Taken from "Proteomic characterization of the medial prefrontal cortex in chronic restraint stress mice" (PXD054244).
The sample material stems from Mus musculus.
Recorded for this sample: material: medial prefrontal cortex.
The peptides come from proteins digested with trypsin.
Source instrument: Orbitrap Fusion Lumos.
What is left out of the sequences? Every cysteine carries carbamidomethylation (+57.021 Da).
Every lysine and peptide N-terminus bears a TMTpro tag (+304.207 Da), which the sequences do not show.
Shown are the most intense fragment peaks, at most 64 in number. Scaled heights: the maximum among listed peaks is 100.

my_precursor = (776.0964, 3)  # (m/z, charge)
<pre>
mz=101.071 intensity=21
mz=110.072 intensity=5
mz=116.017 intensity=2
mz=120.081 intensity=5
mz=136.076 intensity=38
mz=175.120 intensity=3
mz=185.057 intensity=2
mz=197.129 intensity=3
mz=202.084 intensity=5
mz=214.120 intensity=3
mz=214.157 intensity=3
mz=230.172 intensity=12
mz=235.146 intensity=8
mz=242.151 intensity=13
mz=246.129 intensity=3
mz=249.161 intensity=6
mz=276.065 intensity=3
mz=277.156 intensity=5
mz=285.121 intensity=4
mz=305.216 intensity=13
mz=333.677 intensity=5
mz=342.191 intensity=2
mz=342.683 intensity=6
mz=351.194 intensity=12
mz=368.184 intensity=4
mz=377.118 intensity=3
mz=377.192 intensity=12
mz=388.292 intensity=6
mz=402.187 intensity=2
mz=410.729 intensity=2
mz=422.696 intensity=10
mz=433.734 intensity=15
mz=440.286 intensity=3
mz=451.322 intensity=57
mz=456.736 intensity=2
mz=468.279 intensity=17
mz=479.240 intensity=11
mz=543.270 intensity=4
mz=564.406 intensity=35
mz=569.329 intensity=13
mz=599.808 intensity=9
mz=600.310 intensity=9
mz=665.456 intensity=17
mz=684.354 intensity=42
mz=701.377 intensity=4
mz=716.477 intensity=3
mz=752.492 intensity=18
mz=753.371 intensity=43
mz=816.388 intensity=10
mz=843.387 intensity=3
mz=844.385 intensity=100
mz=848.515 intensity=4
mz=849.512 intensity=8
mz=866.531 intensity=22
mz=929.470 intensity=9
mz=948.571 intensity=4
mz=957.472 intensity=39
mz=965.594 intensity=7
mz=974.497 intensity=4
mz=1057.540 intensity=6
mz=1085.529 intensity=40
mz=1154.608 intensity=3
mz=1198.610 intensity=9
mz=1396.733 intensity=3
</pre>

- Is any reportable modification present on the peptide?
  No.

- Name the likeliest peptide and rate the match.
  1) YTDCLQLYVNSTLK | very high, 99%

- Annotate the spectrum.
  y1 451.322, y2 564.406, y3 665.456, y4 752.492, y5 866.531, y6 965.594, b1 468.279, b2 569.329, b3 684.354, b4 844.385, b5 957.472, b6 1085.529, b7 1198.610, y5-H2O 848.515, y6-NH3 948.571, a1 440.286, a4 816.388, a5 929.470, a6 1057.540, NS internal 202.084, VN internal 214.120, LQ-CO internal 214.157, LQ internal 242.151, LY-CO internal 249.161, DC internal 276.065, LY internal 277.156, Imm-Q 101.071, Imm-Y 136.076, cleaved tag 305.216